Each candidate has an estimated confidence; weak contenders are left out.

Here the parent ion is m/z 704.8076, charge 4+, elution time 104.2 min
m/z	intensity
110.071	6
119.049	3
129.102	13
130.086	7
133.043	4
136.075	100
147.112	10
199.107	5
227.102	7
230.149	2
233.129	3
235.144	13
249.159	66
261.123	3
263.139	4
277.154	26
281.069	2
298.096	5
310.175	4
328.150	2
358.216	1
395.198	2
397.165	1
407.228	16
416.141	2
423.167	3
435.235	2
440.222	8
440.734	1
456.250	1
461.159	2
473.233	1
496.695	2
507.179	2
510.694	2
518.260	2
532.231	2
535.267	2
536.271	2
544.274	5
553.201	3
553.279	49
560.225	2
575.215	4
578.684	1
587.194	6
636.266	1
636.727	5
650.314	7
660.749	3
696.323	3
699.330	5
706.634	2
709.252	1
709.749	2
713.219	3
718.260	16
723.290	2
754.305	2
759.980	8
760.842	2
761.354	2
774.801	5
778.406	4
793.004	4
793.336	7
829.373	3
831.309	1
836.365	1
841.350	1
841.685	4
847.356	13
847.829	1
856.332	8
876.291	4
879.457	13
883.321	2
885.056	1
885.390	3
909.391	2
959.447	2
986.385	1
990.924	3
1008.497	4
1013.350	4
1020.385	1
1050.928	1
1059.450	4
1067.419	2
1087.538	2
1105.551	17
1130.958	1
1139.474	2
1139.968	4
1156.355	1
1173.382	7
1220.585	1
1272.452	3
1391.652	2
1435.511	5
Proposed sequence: YLYVC[+57.0215]HYC[+57.0215]HEGNDPETKNEPYK
ID confidence: 99%
Modified residues: carbamidomethylation on C5 and carbamidomethylation on C8; Error: +0.2 ppm; Matched intensity: 81%; Protein match: Cysteine-rich secretory protein 1 (CRISP1, P54107); Residues: 169-190; Taxon: Homo sapiens; Observed mass: 2815.201 Da; Residues the ladder does not order: G11-N12
Peak annotations:
y1	147.112
y2	310.175
y3	407.228
y4	536.271
y5	650.314
y6	778.406
y7	879.457
y8	1008.497
y9	1105.551
y9^2	553.279
y10	1220.585
y12	1391.652
y12^2	696.323
y13^2	760.842
y14^2	829.373
y15^2	909.391
y16^2	990.924
y17^2	1059.450
y17^3	706.634
y18^2	1139.474
y18^3	759.980
y19^3	793.004
y20^3	847.356
y21^3	885.056
b2	277.154
b3	440.222
b6	836.365
b13^2	856.332
y1-18	129.102
y1-17	130.086
y4-18	518.260
y9-18	1087.538
y9-18^2	544.274
y17-17^2	1050.928
y18-17^2	1130.958
b13-17^2	847.829
a2	249.159
internal PE-28	199.107
internal PE	227.102
internal TK	230.149
internal PY-28	233.129
internal YV-28	235.144
internal PY	261.123
internal YV	263.139
internal C[+57.0215]H	298.096
internal PET	328.150
internal VC[+57.0215]H	397.165
internal EGND	416.141
internal YVC[+57.0215]	423.167
internal C[+57.0215]HY	461.159
internal ETKN	473.233
internal YVC[+57.0215]H	560.225
internal PETKNE	699.330
immonium H	110.071
immonium C(cam)	133.043
immonium Y	136.075
y19^3 iso1	793.336
y21^3 iso1	885.390
y18^2 iso1	1139.968

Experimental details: Sample: Homo sapiens. Sample details: material: ejaculated spermatozoa. The peptides come from proteins digested with trypsin. The fragments were produced by HCD.